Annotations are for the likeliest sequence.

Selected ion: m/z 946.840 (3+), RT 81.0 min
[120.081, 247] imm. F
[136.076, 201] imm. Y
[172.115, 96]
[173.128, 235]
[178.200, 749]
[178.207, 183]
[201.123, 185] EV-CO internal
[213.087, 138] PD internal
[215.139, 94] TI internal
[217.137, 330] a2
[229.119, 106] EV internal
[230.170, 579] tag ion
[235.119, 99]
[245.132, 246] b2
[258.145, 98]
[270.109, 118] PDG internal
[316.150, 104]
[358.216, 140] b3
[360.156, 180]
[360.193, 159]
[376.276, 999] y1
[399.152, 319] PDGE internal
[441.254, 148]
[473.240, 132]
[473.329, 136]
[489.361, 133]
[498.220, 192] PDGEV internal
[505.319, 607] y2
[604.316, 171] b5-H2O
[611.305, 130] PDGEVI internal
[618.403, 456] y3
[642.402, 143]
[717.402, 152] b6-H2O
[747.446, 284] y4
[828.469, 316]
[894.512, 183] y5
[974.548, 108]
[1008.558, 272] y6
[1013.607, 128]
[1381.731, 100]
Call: MLIYTILPDGEVIADSVNFEIEK(tmt) (very likely, 90%)
PTMs: a TMT 6/10/11-plex tag on K23
Elemental formula: C127[13C]4H209N26[15N]O40S
Intensity explained: 65%
Cleavages seen: 8 of 22
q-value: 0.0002

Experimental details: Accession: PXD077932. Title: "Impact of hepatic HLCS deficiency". Species of origin: Mus musculus. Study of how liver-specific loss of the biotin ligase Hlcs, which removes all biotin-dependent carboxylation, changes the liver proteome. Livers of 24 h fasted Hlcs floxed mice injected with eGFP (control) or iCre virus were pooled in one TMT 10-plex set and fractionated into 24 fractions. Experimental condition: run type: fraction series; material: liver; genotype: Hlcs floxed; time: 24 h fasted; tmt mix: eGFP-injected control and iCre-injected Hlcs liver knockout; fraction: 3. The protein sample was treated with trypsin for digestion. Instrument: Orbitrap Fusion Lumos (fragmentation by HCD).